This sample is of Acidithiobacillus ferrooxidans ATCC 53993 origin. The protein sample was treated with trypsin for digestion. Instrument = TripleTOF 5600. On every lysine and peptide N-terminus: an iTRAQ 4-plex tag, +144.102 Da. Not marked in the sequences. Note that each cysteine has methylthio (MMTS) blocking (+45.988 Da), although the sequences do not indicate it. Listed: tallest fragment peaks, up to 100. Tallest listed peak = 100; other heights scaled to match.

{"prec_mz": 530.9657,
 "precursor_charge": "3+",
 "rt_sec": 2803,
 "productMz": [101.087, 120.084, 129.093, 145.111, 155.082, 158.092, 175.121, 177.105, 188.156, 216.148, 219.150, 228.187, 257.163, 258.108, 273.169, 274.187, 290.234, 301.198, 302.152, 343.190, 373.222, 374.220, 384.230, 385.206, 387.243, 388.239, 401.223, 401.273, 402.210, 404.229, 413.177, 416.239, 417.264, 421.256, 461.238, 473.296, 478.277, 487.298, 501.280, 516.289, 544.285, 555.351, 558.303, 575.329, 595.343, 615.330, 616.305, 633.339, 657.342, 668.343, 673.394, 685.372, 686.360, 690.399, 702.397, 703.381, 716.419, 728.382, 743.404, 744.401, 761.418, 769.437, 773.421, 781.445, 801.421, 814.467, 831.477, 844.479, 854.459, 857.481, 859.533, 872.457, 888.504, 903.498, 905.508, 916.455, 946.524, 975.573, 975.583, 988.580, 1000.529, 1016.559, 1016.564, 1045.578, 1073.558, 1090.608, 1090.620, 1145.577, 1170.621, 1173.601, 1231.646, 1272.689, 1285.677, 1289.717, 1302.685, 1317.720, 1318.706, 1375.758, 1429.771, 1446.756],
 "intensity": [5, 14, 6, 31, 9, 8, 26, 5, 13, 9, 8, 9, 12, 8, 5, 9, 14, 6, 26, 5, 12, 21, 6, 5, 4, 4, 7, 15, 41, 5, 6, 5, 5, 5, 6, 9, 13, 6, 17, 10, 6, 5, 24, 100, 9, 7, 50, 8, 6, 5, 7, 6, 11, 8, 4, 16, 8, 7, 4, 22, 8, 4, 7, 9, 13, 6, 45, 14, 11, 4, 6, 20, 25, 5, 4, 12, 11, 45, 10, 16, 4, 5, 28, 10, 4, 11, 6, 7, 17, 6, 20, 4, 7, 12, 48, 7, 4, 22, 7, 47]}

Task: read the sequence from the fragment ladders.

Precursor neutral mass is 1589.875 Da (m/z 530.9657, charge state 3+).

The y ions, taken from the C-terminus, build up from water plus a proton (19.018):
y1 175.121: +156.103 = R
y2 274.187: +99.066 = V
y3 421.256: +147.069 = F
y4 478.277: +57.021 = G
y5 575.329: +97.052 = P
y6 703.381: +128.052 = Q
y7 975.583: +272.202 = K(+144.10)
y8 1090.608: +115.025 = D
y10 1318.706: +228.098 = a gap that fits D + L/I, or E + V, or M + P, or N + N (order open)
Going from the last y ion to the whole peptide (MH+): 272.18 = a gap that fits Q, or A + G, after taking off the terminal +144.10 (order open)

With a proton (1.007) as the starting point, the b ladder from the N-terminus reads:
b1 216.148: +215.141 = A with the terminal +144.10
b2 273.169: +57.021 = G
b3 402.210: +129.041 = E
b4 501.280: +99.070 = V
b5 616.305: +115.025 = D
b6 888.504: +272.199 = K(+144.10)
b7 1016.564: +128.060 = Q
b9 1170.621: +154.057 = a gap that fits G + P (order open)
What is left from the last b ion to MH+ less water: 402.25 = a stretch of undetermined residues

So the match is AGEVDKQPGFVR, and its mass works out to 1589.877 Da.

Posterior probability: 99%
Ions assigned: [(120.084, "imm. F"), (145.111, "tag ion"), (155.082, "PG internal"), (158.092, "y1-NH3"), (175.121, "y1"), (216.148, "b1"), (257.163, "y2-NH3"), (273.169, "b2"), (274.187, "y2"), (302.152, "PGF internal"), (374.220, "a3"), (402.210, "b3"), (404.229, "y3-NH3"), (421.256, "y3"), (478.277, "y4"), (487.298, "VDK internal"), (501.280, "b4"), (516.289, "DKQ internal"), (558.303, "y5-NH3"), (575.329, "y5"), (595.343, "y9²⁺"), (616.305, "b5"), (686.360, "y6-NH3"), (703.381, "y6"), (888.504, "b6"), (975.583, "y7"), (1016.564, "b7"), (1090.608, "y8"), (1170.621, "b9"), (1289.717, "a10"), (1317.720, "b10"), (1318.706, "y10"), (1375.758, "y11")]